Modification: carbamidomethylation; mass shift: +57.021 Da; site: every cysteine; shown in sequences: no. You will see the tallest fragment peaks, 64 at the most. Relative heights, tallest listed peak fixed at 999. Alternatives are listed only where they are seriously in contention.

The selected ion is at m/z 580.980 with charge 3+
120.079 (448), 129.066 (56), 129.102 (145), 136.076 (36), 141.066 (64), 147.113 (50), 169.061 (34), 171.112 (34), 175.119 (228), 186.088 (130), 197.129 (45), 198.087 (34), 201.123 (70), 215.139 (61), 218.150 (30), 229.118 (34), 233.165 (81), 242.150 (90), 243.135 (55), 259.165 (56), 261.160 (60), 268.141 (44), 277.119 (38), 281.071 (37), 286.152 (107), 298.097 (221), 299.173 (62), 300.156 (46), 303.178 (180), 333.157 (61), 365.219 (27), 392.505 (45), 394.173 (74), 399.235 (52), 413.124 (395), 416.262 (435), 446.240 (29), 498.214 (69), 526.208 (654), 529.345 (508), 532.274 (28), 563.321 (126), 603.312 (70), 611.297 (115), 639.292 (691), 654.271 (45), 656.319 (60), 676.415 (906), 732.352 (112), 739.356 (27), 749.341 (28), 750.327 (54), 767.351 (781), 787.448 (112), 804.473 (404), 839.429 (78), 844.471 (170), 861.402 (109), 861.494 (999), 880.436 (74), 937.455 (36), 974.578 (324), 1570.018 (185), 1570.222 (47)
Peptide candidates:
1. CHDLLQIGQFLIQR, 99%
Modified residues: only the fixed ones
Calculated mass: 1739.9141 Da
Share of listed intensity explained: 83%
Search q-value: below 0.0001
Stretches of unproven order: C1-H2
Assigned peaks: 175.119: y1, 303.178: y2, 416.262: y3, 529.345: y4, 676.415: y5, 804.473: y6, 861.494: y7, 974.578: y8, 298.097: b2, 413.124: b3, 526.208: b4, 639.292: b5, 767.351: b6, 880.436: b7, 937.455: b8, 286.152: y2-NH3, 399.235: y3-NH3, 787.448: y6-NH3, 844.471: y7-NH3, 749.341: b6-H2O, 750.327: b6-NH3, 498.214: a4, 611.297: a5, 739.356: a6, 171.112: internal-IG, 186.088: internal-GQ, 201.123: internal-DL-CO, 229.118: internal-DL, 233.165: internal-FL-CO, 242.150: internal-LQ, 261.160: internal-FL, 299.173: internal-QIG, 333.157: internal-GQF, 446.240: internal-IGQF, 120.079: immonium F

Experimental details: The sample was obtained from Schistosoma mansoni. Recorded for this sample: material: esophageal fragment; time: adult, 45 days after mouse infection. Peptides were produced with trypsin as the protease.